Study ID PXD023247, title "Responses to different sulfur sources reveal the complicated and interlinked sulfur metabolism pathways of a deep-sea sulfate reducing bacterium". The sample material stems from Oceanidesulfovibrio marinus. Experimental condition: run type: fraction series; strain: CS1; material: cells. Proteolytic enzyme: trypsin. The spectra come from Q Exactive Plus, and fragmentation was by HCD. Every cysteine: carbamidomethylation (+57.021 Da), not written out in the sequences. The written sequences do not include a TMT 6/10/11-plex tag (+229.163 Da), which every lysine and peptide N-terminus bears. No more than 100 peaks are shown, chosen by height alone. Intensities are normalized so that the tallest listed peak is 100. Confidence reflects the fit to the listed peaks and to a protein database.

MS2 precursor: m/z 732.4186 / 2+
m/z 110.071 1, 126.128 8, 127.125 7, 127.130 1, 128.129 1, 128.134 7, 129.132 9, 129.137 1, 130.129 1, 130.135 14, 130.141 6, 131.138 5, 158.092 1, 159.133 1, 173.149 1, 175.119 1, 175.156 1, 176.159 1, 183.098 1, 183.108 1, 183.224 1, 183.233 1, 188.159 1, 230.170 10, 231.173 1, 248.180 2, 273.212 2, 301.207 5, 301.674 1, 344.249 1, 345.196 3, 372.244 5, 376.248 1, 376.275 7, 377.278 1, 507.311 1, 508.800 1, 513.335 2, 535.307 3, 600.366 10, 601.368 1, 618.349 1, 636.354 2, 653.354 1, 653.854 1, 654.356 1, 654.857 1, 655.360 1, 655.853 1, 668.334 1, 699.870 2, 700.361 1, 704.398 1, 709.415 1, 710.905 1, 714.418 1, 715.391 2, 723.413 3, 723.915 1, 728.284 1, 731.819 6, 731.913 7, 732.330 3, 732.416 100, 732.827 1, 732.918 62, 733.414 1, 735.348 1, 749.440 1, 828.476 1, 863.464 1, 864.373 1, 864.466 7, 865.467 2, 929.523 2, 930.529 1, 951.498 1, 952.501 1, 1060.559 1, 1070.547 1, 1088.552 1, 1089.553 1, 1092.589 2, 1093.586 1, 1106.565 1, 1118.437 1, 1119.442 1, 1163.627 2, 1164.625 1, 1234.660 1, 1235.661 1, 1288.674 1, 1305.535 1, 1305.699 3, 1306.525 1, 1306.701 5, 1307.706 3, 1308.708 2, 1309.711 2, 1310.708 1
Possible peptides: {"AAYTLDSHK": 0.99}
PTMs: only the fixed ones; Formula: C60[13C]8H108N14[15N]2O19; Precursor mass error: +2.8 ppm; Matched intensity: 82%; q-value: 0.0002; Residues whose order the peaks leave open: none
Identified fragments: 110.071 imm H, 126.128 reporter, 127.125 reporter, 127.130 reporter, 128.129 reporter, 128.134 reporter, 129.132 reporter, 129.137 reporter, 130.129 reporter, 130.135 reporter, 130.141 reporter, 131.138 reporter, 230.170 whole tag, 231.173 whole tag iso1, 273.212 a1, 301.207 b1, 344.249 a2, 372.244 b2, 376.275 y1, 377.278 y1 iso1, 507.311 a3, 513.335 y2, 535.307 b3, 600.366 y3, 601.368 y3 iso1, 618.349 b4-18, 636.354 b4, 715.391 y4, 723.413 precursor-18^2+, 723.915 precursor-18^2+ iso1, 732.416 precursor^2+, 732.918 precursor^2+ iso1, 733.414 precursor^2+ iso2, 749.440 b5, 828.476 y5, 864.466 b6, 865.467 b6 iso1, 929.523 y6, 930.529 y6 iso1, 951.498 b7, 952.501 b7 iso1, 1060.559 a8, 1070.547 b8-18, 1088.552 b8, 1089.553 b8 iso1, 1092.589 y7, 1093.586 y7 iso1, 1163.627 y8, 1164.625 y8 iso1